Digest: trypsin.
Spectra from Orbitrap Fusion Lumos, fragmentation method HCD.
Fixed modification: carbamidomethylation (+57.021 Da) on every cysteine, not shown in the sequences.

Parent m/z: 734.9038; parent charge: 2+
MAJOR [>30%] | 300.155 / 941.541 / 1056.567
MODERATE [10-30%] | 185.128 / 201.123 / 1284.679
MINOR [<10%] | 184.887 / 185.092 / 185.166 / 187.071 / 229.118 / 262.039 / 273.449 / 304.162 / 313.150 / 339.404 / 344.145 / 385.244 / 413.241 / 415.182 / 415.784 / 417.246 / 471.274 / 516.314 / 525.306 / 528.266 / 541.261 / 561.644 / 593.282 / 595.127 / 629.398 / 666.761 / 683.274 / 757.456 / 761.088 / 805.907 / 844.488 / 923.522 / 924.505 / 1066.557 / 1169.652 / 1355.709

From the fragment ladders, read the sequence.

The precursor at m/z 734.9038, charge 2+, has a neutral mass of 1467.793 Da.

For the y series, read from the C-terminus and start from water plus a proton (19.018):
y2 304.162: +285.144 = a gap consistent with E + R, or V + W
y3 417.246: +113.084 = L/I
y4 516.314: +99.068 = V
y5 629.398: +113.084 = L/I
y6 757.456: +128.058 = Q
y7 844.488: +87.032 = S
y8 941.541: +97.053 = P
y9 1056.567: +115.026 = D
y10 1169.652: +113.085 = L/I
y11 1284.679: +115.027 = D
y12 1355.709: +71.030 = A
Remaining mass between the last y ion and MH+: 113.09 = L/I

Start at 1.007 (a proton) and follow the b series from the N-terminus:
b2 185.128: +184.121 = a gap consistent with A + L/I
b3 300.155: +115.027 = D
b4 413.241: +113.086 = L/I
b5 528.266: +115.025 = D

These steps get as far as LADLDPSQLVL(285.144 Da), leaving the gaps open. Read L as L or I.

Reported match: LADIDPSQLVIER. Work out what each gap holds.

285.144: ER, 285.144 by calculation
The whole peptide comes to 1467.793 Da, against 1467.793 measured.

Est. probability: 99%
Fragment annotation: 304.162 [y2] | 417.246 [y3] | 516.314 [y4] | 629.398 [y5] | 757.456 [y6] | 844.488 [y7] | 941.541 [y8] | 471.274 [y8(2+)] | 1056.567 [y9] | 1169.652 [y10] | 1284.679 [y11] | 1355.709 [y12] | 185.128 [b2] | 300.155 [b3] | 413.241 [b4] | 528.266 [b5] | 923.522 [y8-H2O] | 385.244 [a4] | 185.092 [int(PS)] | 187.071 [int(AD)] | 201.123 [int(DI-CO)] | 229.118 [int(DI)] | 313.150 [int(PSQ)] | 344.145 [int(DID)] | 415.182 [int(ADID)] | 525.306 [int(PSQLV)]